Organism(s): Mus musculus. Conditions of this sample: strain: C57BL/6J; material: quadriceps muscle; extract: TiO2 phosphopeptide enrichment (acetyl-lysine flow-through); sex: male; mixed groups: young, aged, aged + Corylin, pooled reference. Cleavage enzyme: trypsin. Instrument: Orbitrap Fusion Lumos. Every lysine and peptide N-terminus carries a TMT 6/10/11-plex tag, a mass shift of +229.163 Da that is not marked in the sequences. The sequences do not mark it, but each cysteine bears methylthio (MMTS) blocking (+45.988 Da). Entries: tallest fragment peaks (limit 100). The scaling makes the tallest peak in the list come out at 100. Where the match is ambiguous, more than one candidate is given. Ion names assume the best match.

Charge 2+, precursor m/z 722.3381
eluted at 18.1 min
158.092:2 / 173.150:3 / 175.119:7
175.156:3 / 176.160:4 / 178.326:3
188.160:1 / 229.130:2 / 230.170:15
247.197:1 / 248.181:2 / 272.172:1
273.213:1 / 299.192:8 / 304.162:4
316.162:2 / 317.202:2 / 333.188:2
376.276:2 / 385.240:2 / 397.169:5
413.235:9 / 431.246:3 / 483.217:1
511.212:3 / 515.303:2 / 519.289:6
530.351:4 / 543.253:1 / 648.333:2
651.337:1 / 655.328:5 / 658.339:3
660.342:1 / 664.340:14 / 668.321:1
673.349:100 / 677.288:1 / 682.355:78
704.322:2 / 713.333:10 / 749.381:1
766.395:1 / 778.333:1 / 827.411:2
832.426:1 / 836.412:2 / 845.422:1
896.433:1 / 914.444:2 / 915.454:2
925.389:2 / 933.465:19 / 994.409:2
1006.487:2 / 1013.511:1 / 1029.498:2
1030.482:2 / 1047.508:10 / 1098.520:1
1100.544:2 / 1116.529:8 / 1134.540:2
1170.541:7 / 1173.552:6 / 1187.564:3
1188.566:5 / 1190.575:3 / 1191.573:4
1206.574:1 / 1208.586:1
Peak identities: 673.349 prec-H3PO4(2+), 933.465 y9, 230.170 cleaved tag, 1047.508 y10, 713.333 prec-H2O(2+), 413.235 b2-H3PO4, 175.119 y1, 519.289 y5, 397.169 b1, 511.212 b2, 994.409 b7-H2O, 158.092 y1-NH3, 925.389 b6, 333.188 y3, 915.454 y9-H2O, 316.162 y3-NH3, 827.411 b6-H3PO4, 836.412 y8, 1030.482 y10-NH3, 914.444 b7-H3PO4, 648.333 y6, 1029.498 y10-H2O, 1100.544 b9-H3PO4, 229.130 y2-NH3, 749.381 y7, 1013.511 b8-H3PO4, 677.288 b4-H2O, 778.333 b5-H2O, 483.217 a2
Proposed sequence: S[+79.9663]NPSTESVSAR
Chance of being right: 0.99
PTMs: phosphorylation on S1; Formula: C52[13C]4H96N16[15N]O25P; Theoretical neutral mass: 1442.6605 Da; Precursor error: +0.8 ppm; Explained intensity: 52%; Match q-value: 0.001; Termini: one end was not made by the enzyme; Residues the ladder does not order: S7-V8, S9-A10